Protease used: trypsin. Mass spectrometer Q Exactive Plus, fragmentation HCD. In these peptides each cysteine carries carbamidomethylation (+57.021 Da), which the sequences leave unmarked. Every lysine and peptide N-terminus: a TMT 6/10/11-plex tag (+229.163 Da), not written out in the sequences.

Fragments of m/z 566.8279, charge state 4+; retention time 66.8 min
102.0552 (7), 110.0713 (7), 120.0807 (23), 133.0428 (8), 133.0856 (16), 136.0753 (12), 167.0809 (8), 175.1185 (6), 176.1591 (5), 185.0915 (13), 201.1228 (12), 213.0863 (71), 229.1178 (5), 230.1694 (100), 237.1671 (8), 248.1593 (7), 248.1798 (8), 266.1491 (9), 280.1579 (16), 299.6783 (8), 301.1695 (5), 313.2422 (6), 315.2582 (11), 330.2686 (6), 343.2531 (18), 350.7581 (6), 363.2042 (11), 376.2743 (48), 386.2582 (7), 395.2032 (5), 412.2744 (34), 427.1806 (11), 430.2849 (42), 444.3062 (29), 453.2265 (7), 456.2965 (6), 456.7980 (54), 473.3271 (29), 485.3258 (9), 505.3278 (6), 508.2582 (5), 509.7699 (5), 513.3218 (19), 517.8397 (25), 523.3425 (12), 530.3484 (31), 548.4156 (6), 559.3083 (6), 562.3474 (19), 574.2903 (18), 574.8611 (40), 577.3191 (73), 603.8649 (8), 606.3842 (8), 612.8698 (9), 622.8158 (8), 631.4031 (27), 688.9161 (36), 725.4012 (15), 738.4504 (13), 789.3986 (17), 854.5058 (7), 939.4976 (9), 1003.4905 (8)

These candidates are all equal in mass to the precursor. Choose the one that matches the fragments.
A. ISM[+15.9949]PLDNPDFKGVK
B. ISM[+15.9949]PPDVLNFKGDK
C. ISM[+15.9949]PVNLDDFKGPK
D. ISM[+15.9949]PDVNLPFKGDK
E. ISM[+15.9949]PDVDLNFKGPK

E

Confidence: 98%
Fragment matches: imm F at 120.0807, internal-PD-CO at 185.0915, internal-DL-CO at 201.1228, internal-PD at 213.0863, internal-DL at 229.1178, cleaved tag at 230.1694, y2++ at 237.1671, a1+ at 315.2582, b1+ at 343.2531, y1+ at 376.2743, b2-H2O+ at 412.2744, internal-PDVD at 427.1806, b2+ at 430.2849, y4++ at 444.3062, y2-NH3+ at 456.2965, y2+ at 473.3271, internal-FK at 505.3278, y3-NH3+ at 513.3218, y5++ at 517.8397, y3+ at 530.3484, b3-H2O+ at 559.3083, y6++ at 574.8611, b3+ at 577.3191, y7++ at 631.4031, y8++ at 688.9161, b5-CH4SO+ at 725.4012, y9++ at 738.4504, b5+ at 789.3986, b7-CH4SO+ at 939.4976, b7+ at 1003.4905